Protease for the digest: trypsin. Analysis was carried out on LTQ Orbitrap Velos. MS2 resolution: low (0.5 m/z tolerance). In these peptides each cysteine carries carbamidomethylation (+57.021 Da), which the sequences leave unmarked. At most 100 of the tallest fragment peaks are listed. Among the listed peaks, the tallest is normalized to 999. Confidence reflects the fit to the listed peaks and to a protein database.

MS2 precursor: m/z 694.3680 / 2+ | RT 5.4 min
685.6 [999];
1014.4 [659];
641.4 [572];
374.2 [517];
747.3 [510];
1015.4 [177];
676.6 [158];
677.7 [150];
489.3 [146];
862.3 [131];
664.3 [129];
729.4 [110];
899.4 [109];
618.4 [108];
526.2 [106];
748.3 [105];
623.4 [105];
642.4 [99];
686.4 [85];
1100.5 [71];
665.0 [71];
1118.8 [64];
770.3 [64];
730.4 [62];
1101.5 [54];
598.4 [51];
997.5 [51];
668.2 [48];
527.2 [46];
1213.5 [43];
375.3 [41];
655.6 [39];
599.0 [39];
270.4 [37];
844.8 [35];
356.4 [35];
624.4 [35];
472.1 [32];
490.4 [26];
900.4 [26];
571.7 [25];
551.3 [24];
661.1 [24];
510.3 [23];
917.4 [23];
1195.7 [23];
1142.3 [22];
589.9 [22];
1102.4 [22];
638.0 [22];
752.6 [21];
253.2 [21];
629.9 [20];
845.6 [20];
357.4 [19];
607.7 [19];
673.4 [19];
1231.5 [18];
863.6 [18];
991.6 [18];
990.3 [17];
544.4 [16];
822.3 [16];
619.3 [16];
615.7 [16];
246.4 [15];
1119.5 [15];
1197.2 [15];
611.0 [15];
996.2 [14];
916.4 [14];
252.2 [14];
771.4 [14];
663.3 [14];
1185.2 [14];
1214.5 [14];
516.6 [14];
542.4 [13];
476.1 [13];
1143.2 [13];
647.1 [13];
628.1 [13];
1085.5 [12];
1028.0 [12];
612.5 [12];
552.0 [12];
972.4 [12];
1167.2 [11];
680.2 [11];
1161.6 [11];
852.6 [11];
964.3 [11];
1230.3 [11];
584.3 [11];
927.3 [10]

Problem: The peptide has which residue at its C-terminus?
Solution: It is arginine (R).

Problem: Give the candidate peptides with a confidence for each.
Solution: IRQKDEEDKAR (confidence 99%)

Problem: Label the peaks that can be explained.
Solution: [(253.2, "b2-NH3"), (374.2, "y3"), (375.3, "y3 M+1"), (472.1, "y4-NH3"), (489.3, "y4"), (490.4, "y4 M+1"), (526.2, "b4"), (527.2, "b4 M+1"), (618.4, "y5"), (619.3, "y5 M+1"), (623.4, "b5-H2O"), (624.4, "b5-H2O M+1"), (641.4, "b5"), (642.4, "b5 M+1"), (685.6, "precursor-H2O^2"), (747.3, "y6"), (748.3, "y6 M+1"), (770.3, "b6"), (771.4, "b6 M+1"), (862.3, "y7"), (899.4, "b7"), (900.4, "b7 M+1"), (997.5, "b8-NH3"), (1014.4, "b8"), (1015.4, "b8 M+1"), (1100.5, "y9-H2O"), (1195.7, "b10-H2O"), (1213.5, "b10"), (1214.5, "b10 M+1")]